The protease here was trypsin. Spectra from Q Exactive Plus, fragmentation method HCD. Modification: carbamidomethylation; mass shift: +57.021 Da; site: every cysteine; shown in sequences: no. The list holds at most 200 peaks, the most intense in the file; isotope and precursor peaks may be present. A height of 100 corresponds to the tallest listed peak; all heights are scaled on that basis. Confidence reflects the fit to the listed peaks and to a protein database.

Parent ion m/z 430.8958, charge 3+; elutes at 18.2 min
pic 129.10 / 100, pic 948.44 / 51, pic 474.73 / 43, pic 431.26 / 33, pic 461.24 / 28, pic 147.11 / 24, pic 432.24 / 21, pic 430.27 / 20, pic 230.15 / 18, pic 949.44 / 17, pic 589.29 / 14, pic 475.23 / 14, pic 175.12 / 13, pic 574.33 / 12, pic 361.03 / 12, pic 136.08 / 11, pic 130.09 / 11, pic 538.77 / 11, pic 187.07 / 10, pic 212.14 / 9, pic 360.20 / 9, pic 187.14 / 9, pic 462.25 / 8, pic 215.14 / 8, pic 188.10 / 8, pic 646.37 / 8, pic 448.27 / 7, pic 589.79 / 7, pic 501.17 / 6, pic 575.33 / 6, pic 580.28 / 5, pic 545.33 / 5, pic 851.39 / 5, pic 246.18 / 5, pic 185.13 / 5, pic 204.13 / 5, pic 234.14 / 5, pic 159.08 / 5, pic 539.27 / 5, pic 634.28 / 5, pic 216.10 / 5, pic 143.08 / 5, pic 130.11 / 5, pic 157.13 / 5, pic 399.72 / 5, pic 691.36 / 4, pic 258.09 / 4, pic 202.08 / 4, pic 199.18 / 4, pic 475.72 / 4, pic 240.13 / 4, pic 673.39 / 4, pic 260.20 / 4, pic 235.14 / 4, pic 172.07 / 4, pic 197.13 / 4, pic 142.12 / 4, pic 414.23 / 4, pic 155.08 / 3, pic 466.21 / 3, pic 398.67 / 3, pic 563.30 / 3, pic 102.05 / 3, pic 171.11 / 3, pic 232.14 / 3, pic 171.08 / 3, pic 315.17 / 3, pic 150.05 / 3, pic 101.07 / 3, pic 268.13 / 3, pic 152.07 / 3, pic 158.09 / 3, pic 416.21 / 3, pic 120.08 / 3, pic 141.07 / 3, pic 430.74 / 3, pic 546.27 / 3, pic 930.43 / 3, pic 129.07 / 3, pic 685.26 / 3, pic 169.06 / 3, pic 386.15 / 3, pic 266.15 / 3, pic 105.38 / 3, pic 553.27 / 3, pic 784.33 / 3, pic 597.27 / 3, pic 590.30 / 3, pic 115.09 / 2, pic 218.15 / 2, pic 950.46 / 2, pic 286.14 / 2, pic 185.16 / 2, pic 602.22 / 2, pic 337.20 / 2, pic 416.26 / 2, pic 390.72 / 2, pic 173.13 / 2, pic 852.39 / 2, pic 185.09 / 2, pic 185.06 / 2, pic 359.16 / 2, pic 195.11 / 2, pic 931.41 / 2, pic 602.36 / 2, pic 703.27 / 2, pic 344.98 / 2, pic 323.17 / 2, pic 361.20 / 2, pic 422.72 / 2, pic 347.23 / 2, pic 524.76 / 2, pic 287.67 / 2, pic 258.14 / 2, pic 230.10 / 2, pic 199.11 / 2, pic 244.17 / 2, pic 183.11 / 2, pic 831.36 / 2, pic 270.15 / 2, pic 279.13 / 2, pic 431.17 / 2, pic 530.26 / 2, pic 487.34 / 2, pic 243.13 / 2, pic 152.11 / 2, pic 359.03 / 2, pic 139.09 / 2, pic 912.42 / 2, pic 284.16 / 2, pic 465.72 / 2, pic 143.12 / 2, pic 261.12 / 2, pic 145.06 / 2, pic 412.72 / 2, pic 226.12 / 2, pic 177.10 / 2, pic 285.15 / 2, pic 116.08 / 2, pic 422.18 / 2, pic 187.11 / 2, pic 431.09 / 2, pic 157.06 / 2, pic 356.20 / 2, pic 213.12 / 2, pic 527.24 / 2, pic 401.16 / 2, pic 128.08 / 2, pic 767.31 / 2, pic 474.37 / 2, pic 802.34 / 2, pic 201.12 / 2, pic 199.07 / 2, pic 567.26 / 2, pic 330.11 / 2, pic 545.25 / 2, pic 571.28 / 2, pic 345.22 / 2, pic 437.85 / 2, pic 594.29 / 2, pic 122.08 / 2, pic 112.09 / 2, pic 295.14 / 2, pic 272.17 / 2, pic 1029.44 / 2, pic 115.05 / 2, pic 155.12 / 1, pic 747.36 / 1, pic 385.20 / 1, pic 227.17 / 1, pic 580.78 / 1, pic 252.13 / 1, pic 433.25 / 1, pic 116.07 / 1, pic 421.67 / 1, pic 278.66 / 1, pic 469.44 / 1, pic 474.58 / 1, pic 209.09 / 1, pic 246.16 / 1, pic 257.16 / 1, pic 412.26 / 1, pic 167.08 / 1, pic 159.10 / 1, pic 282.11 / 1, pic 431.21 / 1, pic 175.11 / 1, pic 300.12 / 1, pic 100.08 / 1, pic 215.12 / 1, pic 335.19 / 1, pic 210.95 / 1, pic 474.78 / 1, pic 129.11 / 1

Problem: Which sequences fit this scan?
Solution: ITKPCQDTTVK (prob. 99%)

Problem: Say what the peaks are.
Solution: 147.11 [y1 +K], 246.18 [y2 +V], 347.23 [y3 +T], 448.27 [y4 +T], 563.30 [y5 +D], 691.36 [y6 +Q], 851.39 [y7 +C], 948.44 [y8 +P], 474.73 [y8++], 538.77 [y9++ +K], 589.29 [y10++ +T], 215.14 [b2 +IT], 129.10 [y1-H2O], 130.09 [y1-NH3], 430.27 [y4-H2O], 546.27 [y5-NH3], 930.43 [y8-H2O], 931.41 [y8-NH3], 465.72 [y8-H2O++], 466.21 [y8-NH3++], 530.26 [y9-NH3++], 197.13 [b2-H2O], 187.14 [a2], 386.15 [internal PCQ], 501.17 [internal PCQD], 602.22 [internal PCQDT], 703.27 [internal PCQDTT], 101.07 [imm Q], 130.11 [y1-H2O isotope], 475.23 [y8++ isotope], 475.72 [y8++ 2nd isotope], 539.27 [y9++ isotope], 589.79 [y10++ isotope], 852.39 [y7 isotope], 949.44 [y8 isotope]

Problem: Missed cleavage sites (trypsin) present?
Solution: No missed cleavages.

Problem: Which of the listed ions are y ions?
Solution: y1, y2, y3, y4, y5, y6, y7, y8, y9 and y10.

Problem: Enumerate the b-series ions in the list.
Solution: b2.

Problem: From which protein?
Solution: Expp1 protein (AXG93_4620s1530, A0A176VWZ5), residues 33 to 43.